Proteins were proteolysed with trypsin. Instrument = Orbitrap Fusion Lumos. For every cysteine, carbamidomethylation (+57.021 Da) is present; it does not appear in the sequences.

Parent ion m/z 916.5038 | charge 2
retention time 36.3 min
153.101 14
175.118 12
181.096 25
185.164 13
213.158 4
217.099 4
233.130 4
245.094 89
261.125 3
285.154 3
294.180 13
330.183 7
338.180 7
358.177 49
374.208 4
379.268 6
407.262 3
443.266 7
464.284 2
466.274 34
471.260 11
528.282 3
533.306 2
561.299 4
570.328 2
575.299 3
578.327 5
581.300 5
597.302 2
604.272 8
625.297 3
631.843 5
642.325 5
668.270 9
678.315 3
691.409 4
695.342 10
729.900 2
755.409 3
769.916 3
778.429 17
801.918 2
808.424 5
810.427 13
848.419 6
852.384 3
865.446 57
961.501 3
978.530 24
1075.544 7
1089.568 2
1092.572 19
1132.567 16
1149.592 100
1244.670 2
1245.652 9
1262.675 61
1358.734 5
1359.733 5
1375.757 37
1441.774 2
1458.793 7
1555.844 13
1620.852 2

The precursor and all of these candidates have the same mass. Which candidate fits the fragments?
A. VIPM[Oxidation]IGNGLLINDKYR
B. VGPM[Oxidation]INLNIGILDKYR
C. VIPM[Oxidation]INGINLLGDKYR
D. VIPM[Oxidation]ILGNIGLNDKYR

Best fit: D
Compare the matched b and y ions: 12 for A, 4 for B, 11 for C and 17 for D.

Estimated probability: 99%
Fragment annotation:
y1 +R: 175.118
y2 +Y: 338.180
y3 +K: 466.274
y4 +D: 581.300
y5 +N: 695.342
y6 +L: 808.424
y7 +G: 865.446
y8 +I: 978.530
y9 +N: 1092.572
y10 +G: 1149.592
y10^2: 575.299
y11 +L: 1262.675
y11^2: 631.843
y12 +I: 1375.757
y14^2 +PM[Oxidation]: 810.427
b2 +VI: 213.158
b5 +PM[Oxidation]I: 570.328
y5-NH3: 678.315
y7-NH3: 848.419
y8-NH3: 961.501
y9-NH3: 1075.544
y10-NH3: 1132.567
y11-H2O: 1244.670
y11-NH3: 1245.652
y12-NH3: 1358.734
y13-CH4SO: 1458.793
y14-CH4SO: 1555.844
y14-CH4SO^2: 778.429
y14-NH3^2: 801.918
a2: 185.164
internal-PM[Oxidation]-CO: 217.099
internal-M[Oxidation]I-CO: 233.130
internal-PM[Oxidation]: 245.094
internal-M[Oxidation]I: 261.125
internal-LGN: 285.154
internal-IPM[Oxidation]: 358.177
internal-M[Oxidation]IL: 374.208
internal-IPM[Oxidation]I: 471.260
internal-PM[Oxidation]ILG: 528.282
internal-PM[Oxidation]ILGN: 642.325
y12-NH3 13C: 1359.733